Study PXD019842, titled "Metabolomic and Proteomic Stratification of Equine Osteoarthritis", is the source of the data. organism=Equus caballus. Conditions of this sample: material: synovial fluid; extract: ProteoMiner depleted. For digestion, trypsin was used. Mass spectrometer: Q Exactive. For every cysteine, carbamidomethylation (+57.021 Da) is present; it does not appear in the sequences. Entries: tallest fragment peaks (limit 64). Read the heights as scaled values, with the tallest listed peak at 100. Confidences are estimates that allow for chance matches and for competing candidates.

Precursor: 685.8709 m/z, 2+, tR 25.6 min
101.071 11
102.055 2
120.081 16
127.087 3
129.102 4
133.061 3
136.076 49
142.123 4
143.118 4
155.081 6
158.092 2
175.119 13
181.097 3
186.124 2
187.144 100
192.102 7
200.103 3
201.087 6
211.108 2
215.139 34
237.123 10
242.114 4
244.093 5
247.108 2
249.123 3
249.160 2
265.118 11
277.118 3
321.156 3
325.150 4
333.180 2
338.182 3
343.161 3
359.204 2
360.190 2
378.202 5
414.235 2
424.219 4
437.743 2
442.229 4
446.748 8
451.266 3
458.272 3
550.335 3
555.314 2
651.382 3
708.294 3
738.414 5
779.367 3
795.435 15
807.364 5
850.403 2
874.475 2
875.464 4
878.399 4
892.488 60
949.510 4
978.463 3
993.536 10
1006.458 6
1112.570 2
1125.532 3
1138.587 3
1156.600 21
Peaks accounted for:
y1: 175.119
y2: 338.182
y3: 451.266
y4: 550.335
y5: 651.382
y6: 738.414
y7: 795.435
y8: 892.488
y8++: 446.748
y9: 993.536
y10: 1156.600
b2: 215.139
b3: 378.202
y1-NH3: 158.092
y2-NH3: 321.156
y8-H2O: 874.475
y8-NH3: 875.464
y8-H2O++: 437.743
y10-H2O: 1138.587
b3-H2O: 360.190
a2: 187.144
internal-PG-CO: 127.087
internal-PG: 155.081
internal-YT-CO: 237.123
internal-PGS: 242.114
internal-YT-H2O: 247.108
internal-YT: 265.118
internal-TPGS: 343.161
internal-PGSTV: 442.229
internal-PGSTVL: 555.314
Y immonium: 136.076
Call: TIYTPGSTVLYR [high, 99%]
Molecular formula: C63H99N15O19 | Calculated monoisotopic mass: 1369.7242 Da | Share of listed intensity explained: 75% | Bond coverage: 10 of 11 | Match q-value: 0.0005